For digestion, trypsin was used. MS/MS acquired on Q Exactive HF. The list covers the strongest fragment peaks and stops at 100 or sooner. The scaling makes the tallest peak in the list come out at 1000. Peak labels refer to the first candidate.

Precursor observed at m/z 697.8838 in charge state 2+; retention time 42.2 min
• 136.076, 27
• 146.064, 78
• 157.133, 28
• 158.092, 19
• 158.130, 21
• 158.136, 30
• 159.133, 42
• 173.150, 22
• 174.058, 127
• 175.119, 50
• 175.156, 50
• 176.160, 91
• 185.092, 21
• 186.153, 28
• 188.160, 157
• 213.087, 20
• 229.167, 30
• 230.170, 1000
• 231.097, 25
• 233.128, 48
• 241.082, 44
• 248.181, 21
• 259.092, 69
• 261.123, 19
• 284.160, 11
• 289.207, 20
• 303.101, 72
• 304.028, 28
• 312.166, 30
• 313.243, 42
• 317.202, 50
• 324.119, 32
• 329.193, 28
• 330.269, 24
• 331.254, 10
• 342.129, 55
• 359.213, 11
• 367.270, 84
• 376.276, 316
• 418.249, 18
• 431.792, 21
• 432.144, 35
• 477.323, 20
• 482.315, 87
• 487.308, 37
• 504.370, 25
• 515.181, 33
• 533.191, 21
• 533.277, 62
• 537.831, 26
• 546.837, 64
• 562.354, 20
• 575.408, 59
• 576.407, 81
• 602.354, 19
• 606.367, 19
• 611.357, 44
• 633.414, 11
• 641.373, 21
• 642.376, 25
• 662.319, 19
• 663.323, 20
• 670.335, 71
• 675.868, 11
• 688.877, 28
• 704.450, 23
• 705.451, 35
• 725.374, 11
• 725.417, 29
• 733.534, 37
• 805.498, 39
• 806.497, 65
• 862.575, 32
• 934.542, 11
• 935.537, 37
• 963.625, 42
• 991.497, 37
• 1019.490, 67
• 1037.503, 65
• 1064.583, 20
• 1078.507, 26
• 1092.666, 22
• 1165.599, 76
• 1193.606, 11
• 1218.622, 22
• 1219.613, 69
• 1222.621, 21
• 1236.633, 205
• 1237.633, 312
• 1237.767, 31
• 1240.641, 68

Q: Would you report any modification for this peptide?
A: Yes, it is modified: acetylation on the N-terminus, a TMT 6/10/11-plex tag on K6 and a TMT 6/10/11-plex tag on K7.

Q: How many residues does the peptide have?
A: It has 7 residues.

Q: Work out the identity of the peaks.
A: 376.276 is y1 +K[TMT6plex], 733.534 is y2 +K[TMT6plex], 862.575 is y3 +E, 963.625 is y4 +T, 482.315 is y4(2+), 1092.666 is y5 +E, 546.837 is y5(2+), 611.357 is y6(2+) +E, 174.058 is b1 +[Acetyl]-M, 303.101 is b2 +E, 432.144 is b3 +E, 533.191 is b4 +T, 1019.490 is b6 +EK[TMT6plex], 537.831 is y5-H2O(2+), 602.354 is y6-H2O(2+), 515.181 is b4-H2O, 146.064 is a1, 991.497 is a6, 688.877 is precursor-H2O(2+), 230.170 is intact tag

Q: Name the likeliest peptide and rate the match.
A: [Acetyl]-MEETEK[TMT6plex]K[TMT6plex] - 99%
Probably co-isolated: [TMT6plex]-STDEPSEK[TMT6plex]DALQPGR (3+, m/z 696.70): 175.119 is y1, 329.193 is y3, 418.249 is b2, 533.277 is b3, 641.373 is y6, 662.319 is b4